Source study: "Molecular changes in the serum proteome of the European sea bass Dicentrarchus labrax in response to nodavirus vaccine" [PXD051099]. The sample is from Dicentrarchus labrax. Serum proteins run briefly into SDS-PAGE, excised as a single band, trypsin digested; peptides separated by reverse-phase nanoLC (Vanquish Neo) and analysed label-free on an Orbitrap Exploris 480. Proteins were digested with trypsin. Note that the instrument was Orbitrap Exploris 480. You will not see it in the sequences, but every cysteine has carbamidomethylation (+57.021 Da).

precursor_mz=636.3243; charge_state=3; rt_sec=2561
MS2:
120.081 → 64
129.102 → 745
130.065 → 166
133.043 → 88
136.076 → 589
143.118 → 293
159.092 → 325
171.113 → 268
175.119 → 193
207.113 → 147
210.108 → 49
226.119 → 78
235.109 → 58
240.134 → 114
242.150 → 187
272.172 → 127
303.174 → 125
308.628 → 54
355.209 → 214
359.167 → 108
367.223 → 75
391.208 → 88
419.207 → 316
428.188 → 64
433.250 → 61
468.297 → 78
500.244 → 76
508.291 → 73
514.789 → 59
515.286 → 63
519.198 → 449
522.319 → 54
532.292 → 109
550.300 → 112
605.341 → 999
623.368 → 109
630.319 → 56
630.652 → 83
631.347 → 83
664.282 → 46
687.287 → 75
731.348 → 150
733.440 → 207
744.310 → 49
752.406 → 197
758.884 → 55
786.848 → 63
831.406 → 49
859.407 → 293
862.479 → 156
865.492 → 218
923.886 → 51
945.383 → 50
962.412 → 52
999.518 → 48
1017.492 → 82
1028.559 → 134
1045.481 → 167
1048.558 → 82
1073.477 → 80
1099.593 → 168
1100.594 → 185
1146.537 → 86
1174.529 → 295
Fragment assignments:
- y1, 175.119
- y4, 508.291
- y5, 605.341
- y5++, 303.174
- y6, 733.440
- y6++, 367.223
- y7, 862.479
- y8, 1048.558
- y12++, 758.884
- b2, 235.109
- b3, 391.208
- b6, 731.348
- b7, 859.407
- b8, 1045.481
- b9, 1174.529
- a2, 207.113
- a7, 831.406
- a8, 1017.492
- a9, 1146.537
- precursor-H2O+++, 630.319
- precursor-NH3+++, 630.652
- int(LG-CO), 143.118
- int(LG), 171.113
- Imm-F, 120.081
- Imm-Y, 136.076
- Imm-W, 159.092
Best hit: SFRPNEQWEKPYLGR (99%)
Modifications: none
Molecular formula: C87H127N25O24
Monoisotopic mass: 1905.9486 Da
Intensity explained: 50%
Bond coverage: 9 of 14
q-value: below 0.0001
Protein's organism: Dicentrarchus labrax
Precursor neutral mass: 1905.951 Da
Residues whose order the peaks leave open: S1-F2, P4-E6, Y12-G14